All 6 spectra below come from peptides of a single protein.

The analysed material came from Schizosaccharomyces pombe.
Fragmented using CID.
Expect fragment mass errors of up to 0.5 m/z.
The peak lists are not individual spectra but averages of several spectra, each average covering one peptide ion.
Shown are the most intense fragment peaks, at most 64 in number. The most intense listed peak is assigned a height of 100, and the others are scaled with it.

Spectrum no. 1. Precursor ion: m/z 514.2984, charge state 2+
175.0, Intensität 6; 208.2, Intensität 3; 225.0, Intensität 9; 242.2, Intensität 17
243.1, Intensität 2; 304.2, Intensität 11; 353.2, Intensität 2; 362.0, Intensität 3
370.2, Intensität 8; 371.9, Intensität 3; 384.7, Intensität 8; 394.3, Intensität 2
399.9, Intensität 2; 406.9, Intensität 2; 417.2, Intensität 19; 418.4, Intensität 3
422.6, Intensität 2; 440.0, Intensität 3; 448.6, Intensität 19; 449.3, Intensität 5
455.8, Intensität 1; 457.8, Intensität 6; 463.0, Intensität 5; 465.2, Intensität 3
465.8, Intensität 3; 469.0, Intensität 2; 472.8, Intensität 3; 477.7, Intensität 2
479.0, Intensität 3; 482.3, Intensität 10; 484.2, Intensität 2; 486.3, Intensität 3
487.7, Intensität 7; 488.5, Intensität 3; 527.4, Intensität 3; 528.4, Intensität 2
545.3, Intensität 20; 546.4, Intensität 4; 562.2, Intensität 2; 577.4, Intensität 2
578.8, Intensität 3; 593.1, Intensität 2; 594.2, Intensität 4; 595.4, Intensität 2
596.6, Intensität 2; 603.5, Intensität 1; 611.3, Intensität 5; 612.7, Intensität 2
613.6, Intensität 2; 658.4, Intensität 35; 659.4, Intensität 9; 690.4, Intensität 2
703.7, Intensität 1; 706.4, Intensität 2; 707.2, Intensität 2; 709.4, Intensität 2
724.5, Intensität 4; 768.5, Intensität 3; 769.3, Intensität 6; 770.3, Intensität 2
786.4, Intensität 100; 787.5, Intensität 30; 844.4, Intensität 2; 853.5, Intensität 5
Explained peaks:
- y_1, 175.0
- y_2, 304.2
- y_3, 417.2
- y_4, 545.3
- y_5, 658.4
- y_6, 786.4
- y_7++, 457.8
- b_2, 242.2
- b_3, 370.2
- b_5, 611.3
- b_6, 724.5
- b_7, 853.5
- y_6-H2O, 768.5
- y_6-H2O++, 384.7
- b_2-NH3, 225.0
- b_3-NH3, 353.2
- b_4-H2O, 465.2
- y_3 13C, 418.4
- y_4 13C, 546.4
- y_5 13C, 659.4
- y_6 13C, 787.5
Shortlist:
1) LQQLQLER	very high

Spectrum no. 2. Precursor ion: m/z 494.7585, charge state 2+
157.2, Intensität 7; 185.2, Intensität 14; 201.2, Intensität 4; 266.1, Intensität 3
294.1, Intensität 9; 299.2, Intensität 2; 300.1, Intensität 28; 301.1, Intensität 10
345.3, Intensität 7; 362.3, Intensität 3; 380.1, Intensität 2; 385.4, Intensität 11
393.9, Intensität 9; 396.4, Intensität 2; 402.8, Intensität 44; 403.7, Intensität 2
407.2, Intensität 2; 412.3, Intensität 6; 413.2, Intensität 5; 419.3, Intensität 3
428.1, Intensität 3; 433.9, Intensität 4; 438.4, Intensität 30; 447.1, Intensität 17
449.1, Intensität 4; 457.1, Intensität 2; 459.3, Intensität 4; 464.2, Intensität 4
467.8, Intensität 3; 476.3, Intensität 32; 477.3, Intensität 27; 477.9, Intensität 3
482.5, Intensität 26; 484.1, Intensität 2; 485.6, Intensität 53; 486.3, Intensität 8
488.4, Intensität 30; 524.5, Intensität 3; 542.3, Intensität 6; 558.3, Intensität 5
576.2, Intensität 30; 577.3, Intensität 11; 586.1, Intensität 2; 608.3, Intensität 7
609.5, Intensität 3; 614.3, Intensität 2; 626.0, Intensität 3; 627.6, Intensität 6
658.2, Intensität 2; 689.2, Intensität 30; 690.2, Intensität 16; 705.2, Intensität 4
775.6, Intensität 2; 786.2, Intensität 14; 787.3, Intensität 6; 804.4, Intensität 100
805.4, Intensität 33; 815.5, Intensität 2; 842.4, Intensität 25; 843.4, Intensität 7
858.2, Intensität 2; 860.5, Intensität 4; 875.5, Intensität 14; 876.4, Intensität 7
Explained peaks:
- y_3, 447.1
- y_4, 576.2
- y_5, 689.2
- y_6, 804.4
- y_6++, 402.8
- y_7, 875.5
- y_7++, 438.4
- b_2, 185.2
- b_3, 300.1
- b_5, 542.3
- b_6, 705.2
- b_7, 842.4
- y_2-H2O, 266.1
- y_4-H2O, 558.3
- y_6-H2O++, 393.9
- a_2, 157.2
- precursor-H2O++, 485.6
- y_4 13C, 577.3
- y_5 13C, 690.2
- y_6 13C, 805.4
- b_7 13C, 843.4
- y_7 13C, 876.4
Shortlist:
1) LADLEYHK	very high

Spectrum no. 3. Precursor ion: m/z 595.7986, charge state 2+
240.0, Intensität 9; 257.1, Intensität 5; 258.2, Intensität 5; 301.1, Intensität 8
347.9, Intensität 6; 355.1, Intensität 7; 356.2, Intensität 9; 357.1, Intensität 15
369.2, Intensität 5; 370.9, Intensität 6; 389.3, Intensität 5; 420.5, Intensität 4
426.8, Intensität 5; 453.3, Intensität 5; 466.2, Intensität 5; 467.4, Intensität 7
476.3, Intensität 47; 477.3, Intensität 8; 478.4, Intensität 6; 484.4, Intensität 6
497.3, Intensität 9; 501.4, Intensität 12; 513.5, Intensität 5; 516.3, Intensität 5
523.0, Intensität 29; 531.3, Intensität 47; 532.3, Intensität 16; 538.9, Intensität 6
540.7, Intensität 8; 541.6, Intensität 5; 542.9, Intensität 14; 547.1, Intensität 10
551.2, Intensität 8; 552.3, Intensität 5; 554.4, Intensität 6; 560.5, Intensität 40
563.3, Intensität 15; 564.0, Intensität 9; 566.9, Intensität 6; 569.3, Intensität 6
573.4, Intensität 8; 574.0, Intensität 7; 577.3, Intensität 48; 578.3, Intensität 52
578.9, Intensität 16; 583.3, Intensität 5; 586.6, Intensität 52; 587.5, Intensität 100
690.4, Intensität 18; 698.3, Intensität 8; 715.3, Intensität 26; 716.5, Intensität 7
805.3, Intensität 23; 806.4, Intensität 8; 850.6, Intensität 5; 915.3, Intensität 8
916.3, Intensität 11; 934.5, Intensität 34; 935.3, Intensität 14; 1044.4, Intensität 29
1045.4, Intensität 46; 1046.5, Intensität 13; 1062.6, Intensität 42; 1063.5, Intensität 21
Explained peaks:
- y_3, 389.3
- y_4, 476.3
- y_6, 690.4
- y_7, 805.3
- y_8, 934.5
- y_9, 1062.6
- b_2, 257.1
- b_4, 501.4
- b_6, 715.3
- b_8, 915.3
- b_9, 1044.4
- y_5-H2O, 573.4
- b_2-NH3, 240.0
- b_3-NH3, 369.2
- b_4-NH3, 484.4
- b_5-NH3, 583.3
- b_6-NH3, 698.3
- b_9++ or y_9-H2O++, 523.0
- precursor-H2O++, 586.6
- y_4 13C, 477.3
- y_7 13C, 806.4
- y_9 13C, 1063.5
Shortlist:
1) KQEDVDSLEK	very high

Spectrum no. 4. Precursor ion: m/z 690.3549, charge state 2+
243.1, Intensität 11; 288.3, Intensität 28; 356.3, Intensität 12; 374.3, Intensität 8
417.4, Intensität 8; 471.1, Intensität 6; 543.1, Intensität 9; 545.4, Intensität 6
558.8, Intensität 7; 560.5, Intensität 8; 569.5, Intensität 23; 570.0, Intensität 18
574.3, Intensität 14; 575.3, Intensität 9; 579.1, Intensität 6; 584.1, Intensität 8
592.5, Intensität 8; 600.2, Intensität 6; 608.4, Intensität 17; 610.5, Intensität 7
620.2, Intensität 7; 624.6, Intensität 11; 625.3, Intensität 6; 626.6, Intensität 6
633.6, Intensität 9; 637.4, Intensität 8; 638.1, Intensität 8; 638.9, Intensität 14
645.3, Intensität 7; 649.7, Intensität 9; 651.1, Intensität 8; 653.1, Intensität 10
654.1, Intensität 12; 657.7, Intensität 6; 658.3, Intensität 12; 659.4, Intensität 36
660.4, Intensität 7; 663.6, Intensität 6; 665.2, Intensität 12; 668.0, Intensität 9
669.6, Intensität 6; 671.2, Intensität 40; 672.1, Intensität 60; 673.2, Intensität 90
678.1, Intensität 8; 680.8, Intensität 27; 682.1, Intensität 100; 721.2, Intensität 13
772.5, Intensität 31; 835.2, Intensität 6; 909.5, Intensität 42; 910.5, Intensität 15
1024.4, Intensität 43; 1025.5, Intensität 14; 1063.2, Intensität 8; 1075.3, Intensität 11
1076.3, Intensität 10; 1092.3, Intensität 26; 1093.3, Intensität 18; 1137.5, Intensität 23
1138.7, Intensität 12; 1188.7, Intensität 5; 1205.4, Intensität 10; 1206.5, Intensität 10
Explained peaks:
- y_2, 288.3
- y_3, 417.4
- y_4, 545.4
- y_5, 659.4
- y_6, 772.5
- y_7, 909.5
- y_8, 1024.4
- y_9, 1137.5
- y_9++, 569.5
- y_10++, 633.6
- b_2, 243.1
- b_3, 356.3
- b_4, 471.1
- b_5, 608.4
- b_6, 721.2
- y_9-H2O++, 560.5
- b_10-NH3, 1188.7
- y_5 13C, 660.4
- y_7 13C, 910.5
- y_8 13C, 1025.5
- y_9 13C, 1138.7
Shortlist:
1) NQLDHLNQEIR	very high

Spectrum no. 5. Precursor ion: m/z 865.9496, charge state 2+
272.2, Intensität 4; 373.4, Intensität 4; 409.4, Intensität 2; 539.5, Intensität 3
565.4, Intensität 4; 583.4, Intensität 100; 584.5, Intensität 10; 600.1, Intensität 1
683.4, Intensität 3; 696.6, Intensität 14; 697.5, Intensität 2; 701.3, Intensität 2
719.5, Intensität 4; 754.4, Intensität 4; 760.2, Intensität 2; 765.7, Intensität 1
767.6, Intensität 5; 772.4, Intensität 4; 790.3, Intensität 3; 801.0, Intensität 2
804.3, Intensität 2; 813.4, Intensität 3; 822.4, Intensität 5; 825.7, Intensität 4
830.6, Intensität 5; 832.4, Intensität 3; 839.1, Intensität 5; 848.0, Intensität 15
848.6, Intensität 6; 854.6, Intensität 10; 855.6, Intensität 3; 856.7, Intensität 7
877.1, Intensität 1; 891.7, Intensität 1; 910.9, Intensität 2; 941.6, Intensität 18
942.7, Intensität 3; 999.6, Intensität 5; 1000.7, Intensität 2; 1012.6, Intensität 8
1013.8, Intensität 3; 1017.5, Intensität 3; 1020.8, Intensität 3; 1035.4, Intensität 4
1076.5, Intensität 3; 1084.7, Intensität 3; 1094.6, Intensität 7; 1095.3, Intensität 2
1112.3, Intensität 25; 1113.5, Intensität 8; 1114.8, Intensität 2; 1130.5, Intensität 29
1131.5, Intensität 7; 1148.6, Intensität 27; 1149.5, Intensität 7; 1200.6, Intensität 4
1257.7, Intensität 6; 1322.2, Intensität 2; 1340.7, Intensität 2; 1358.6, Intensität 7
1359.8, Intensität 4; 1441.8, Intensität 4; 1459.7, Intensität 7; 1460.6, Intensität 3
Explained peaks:
- y_2, 272.2
- y_3, 373.4
- y_5, 583.4
- y_6, 696.6
- y_7, 767.6
- y_8, 854.6
- y_9, 941.6
- y_10, 1012.6
- y_12, 1200.6
- y_13, 1257.7
- b_8, 719.5
- b_9, 790.3
- b_12, 1035.4
- b_13, 1148.6
- b_15, 1358.6
- b_16, 1459.7
- y_5-H2O, 565.4
- b_8-H2O, 701.3
- b_9-H2O, 772.4
- b_12-H2O, 1017.5
- b_13-H2O, 1130.5
- b_15-H2O, 1340.7
- b_16-H2O, 1441.8
- y_5 13C, 584.5
- y_6 13C, 697.5
- y_8 13C, 855.6
- y_9 13C, 942.7
- b_13-H2O 13C, 1131.5
- b_13 13C, 1149.5
- b_16 13C, 1460.6
Shortlist:
1) LGSSEGSTASSALPLTPR	very high

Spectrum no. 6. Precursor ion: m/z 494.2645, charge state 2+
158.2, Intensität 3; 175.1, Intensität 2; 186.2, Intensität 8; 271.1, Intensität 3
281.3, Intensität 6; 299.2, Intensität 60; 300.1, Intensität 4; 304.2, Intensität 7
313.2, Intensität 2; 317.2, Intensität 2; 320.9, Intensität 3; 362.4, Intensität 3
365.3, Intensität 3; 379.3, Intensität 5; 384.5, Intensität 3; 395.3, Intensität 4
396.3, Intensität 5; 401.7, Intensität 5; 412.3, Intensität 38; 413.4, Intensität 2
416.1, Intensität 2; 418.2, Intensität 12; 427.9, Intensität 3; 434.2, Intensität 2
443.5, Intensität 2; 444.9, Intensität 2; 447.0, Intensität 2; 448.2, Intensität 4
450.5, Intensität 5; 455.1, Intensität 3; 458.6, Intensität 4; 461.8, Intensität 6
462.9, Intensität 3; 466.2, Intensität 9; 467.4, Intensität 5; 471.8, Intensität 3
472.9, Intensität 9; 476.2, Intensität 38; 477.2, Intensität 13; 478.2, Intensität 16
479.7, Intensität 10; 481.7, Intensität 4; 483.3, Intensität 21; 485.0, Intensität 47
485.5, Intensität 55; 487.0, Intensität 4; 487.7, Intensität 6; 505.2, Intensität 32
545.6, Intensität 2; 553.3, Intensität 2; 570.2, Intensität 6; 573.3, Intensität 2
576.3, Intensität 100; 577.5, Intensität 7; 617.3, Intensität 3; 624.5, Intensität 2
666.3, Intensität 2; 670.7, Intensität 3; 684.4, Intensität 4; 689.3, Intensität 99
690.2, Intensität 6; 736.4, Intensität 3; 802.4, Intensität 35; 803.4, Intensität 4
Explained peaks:
- y_1, 175.1
- y_2, 304.2
- y_3, 418.2
- y_4, 505.2
- y_5, 576.3
- y_6, 689.3
- y_7, 802.4
- b_2, 186.2
- b_3, 299.2
- b_4, 412.3
- b_5, 483.3
- b_7, 684.4
- b_4-NH3, 395.3
- b_5-NH3, 466.2
- b_6-NH3, 553.3
- b_7-H2O, 666.3
- a_3, 271.1
- precursor-H2O++, 485.5
- b_4 13C, 413.4
- y_6 13C, 690.2
- y_7 13C, 803.4
Shortlist:
1) NALLASNER	very high

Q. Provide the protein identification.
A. Sporulation-specific protein 15 (spo15, Q10411).